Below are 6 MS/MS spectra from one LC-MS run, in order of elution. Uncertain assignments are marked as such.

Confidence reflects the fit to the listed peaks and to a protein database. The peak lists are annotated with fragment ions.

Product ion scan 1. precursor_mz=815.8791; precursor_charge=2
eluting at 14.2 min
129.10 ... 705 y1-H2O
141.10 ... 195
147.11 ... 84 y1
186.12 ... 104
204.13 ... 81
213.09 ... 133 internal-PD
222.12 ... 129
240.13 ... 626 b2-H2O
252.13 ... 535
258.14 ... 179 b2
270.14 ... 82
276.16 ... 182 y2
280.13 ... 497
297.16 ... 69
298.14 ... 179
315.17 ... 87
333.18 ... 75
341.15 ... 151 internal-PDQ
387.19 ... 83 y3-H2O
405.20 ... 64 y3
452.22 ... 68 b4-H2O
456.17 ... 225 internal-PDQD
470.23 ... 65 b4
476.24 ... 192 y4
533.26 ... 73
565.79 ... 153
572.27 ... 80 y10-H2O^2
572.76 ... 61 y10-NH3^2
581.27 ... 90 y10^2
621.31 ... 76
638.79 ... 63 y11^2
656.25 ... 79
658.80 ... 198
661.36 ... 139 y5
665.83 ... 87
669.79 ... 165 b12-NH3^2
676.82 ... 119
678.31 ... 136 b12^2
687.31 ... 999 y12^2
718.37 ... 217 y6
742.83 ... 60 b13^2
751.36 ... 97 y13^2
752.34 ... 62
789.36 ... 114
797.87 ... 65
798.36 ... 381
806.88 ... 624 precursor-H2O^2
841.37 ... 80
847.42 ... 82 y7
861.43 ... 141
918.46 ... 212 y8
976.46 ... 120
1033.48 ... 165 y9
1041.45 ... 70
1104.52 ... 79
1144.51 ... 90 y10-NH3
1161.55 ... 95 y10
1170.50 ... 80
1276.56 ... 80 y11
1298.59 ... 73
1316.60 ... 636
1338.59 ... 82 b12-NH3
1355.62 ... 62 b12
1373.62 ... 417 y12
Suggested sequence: EKPDQDAEGK(+57.02)AEEK
Probability correct: 65%
Next best: EKPDQDAE(+57.02)GKAEEK, 5%
The peaks do not settle the modification site.

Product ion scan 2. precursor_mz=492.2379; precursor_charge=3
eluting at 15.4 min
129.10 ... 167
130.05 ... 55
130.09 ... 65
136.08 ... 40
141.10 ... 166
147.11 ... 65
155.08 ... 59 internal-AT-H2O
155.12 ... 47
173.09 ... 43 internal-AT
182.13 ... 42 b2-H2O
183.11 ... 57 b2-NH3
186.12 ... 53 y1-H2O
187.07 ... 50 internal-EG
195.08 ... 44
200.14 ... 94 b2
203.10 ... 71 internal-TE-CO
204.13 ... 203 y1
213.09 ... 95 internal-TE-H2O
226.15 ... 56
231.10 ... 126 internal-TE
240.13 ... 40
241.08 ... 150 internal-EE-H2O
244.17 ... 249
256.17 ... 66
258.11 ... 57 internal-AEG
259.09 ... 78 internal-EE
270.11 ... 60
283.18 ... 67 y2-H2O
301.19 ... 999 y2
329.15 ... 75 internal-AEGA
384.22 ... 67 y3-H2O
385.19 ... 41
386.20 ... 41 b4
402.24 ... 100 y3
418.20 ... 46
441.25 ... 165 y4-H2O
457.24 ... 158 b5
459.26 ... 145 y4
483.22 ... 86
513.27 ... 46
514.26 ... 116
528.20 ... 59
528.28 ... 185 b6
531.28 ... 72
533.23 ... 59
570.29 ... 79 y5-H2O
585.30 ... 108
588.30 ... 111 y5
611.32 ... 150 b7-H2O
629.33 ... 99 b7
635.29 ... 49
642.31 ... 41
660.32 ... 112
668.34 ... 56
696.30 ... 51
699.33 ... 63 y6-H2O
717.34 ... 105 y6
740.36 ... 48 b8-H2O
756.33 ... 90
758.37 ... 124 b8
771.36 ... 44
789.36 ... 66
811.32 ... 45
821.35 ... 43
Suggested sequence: KAEGAATEEEGTPK(+57.02)
Probability correct: 60%
Next best: none close

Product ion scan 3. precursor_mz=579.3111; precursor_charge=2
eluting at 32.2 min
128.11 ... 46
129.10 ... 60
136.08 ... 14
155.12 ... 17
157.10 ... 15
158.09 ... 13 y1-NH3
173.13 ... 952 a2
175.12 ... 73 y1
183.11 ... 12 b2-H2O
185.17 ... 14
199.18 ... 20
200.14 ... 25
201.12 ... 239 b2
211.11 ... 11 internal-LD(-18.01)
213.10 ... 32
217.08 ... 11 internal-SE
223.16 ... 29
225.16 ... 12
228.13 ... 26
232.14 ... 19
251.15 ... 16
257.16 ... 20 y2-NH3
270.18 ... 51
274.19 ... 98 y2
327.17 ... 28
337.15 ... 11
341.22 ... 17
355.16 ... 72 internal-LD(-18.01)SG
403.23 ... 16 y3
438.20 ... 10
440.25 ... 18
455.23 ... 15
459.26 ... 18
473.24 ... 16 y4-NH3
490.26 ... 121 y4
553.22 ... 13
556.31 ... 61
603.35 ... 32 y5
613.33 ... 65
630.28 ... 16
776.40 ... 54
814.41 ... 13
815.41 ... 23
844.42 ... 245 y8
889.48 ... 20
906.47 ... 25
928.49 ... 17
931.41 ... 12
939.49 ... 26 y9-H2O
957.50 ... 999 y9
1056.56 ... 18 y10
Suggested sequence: TVLD(-18.01)SGISEVR
Probability correct: 65%
Next best: TVLDS(-18.01)GISEVR, 20%
The peaks do not settle the modification site.

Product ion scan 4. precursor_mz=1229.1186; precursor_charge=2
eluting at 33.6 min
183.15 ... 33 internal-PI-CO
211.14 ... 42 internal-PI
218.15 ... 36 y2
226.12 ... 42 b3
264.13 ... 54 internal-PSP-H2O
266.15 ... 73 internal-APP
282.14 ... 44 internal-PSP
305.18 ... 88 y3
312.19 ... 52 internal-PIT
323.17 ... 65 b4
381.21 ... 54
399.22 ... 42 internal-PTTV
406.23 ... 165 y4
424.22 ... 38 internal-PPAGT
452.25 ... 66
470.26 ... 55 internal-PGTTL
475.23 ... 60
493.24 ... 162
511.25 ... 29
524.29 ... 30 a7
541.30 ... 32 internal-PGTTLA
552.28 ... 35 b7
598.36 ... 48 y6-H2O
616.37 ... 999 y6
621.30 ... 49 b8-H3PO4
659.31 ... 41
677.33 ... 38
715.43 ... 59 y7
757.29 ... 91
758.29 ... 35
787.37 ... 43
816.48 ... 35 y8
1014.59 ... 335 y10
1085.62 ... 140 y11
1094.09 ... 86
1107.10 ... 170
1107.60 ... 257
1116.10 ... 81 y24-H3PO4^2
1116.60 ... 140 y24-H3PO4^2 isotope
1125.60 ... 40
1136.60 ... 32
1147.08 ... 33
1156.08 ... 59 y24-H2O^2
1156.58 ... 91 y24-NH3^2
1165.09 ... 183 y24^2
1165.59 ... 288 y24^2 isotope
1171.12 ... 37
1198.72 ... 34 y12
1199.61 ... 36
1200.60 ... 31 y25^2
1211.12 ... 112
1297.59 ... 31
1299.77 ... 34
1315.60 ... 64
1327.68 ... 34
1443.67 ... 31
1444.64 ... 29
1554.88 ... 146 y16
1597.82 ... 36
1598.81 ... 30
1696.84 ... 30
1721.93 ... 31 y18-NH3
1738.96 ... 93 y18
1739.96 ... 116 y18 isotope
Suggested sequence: GAPPAGTS(+79.97)PSPGTTLAPTTVPITSAK
Probability correct: 95%
Next best: none close

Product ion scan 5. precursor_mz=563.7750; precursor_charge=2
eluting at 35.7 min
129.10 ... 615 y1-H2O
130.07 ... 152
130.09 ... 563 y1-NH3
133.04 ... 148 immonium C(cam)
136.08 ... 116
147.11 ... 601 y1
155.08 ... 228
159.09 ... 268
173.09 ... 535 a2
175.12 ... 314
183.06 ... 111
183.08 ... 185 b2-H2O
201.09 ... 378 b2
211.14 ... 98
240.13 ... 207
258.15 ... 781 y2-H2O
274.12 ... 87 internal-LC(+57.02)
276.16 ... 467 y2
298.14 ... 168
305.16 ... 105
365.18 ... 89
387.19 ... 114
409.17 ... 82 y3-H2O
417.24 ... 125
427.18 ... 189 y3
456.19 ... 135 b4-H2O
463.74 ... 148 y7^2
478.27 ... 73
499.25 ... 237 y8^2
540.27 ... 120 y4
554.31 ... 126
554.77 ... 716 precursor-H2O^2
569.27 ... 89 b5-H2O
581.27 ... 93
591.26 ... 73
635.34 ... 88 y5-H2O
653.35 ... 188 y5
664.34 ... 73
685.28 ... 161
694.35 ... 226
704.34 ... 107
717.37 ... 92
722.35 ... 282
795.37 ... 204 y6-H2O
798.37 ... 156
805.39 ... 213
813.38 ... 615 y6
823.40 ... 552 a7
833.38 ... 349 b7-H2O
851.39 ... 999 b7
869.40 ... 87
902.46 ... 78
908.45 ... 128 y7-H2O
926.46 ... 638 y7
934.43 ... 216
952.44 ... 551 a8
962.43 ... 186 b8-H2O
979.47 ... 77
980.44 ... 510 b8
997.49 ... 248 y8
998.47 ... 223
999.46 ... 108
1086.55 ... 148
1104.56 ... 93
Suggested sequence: EALC(+57.02)LLEEK plus a sodium ion in place of a proton (+21.982 Da), site not determined
Probability correct: 90%
Next best: none close

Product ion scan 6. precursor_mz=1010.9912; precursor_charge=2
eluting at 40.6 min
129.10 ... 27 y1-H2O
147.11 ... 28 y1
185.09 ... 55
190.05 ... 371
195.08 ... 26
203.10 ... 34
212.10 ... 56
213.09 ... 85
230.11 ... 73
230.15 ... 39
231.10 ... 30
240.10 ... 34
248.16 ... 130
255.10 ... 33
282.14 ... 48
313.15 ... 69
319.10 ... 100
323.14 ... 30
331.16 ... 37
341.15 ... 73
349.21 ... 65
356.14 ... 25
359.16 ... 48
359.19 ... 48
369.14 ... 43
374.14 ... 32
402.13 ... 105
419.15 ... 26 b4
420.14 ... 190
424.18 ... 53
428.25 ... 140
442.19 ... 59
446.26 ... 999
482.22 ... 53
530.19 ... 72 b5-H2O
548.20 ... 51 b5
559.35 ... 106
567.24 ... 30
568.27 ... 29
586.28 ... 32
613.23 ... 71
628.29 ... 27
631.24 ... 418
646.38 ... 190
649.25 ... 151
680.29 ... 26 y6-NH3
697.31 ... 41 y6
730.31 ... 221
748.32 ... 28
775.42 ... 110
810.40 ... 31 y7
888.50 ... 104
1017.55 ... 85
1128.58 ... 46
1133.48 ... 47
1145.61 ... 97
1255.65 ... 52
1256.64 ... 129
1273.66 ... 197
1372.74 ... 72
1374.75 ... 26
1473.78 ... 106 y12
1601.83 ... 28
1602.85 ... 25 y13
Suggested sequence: M(+15.99)AEAELHKERLQAIAEK and a calcium ion in place of two protons (+37.947 Da), position not fixed by the fragments
Probability correct: 40%
Next best: none close

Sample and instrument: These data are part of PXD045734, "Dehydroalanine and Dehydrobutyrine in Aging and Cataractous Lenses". This one is from Homo sapiens. The study quantifies dehydroalanine and dehydrobutyrine modifications on human lens proteins as a function of donor age and age-related nuclear cataract. Lenses from donors of different age groups, with or without cataract, were dissected into regions and fractionated by solubility before label-free proteomics. The sample: material: lens fiber cells; extract: urea-insoluble fraction. Digested with trypsin. MS2 spectra: HCD, acquired on Q Exactive.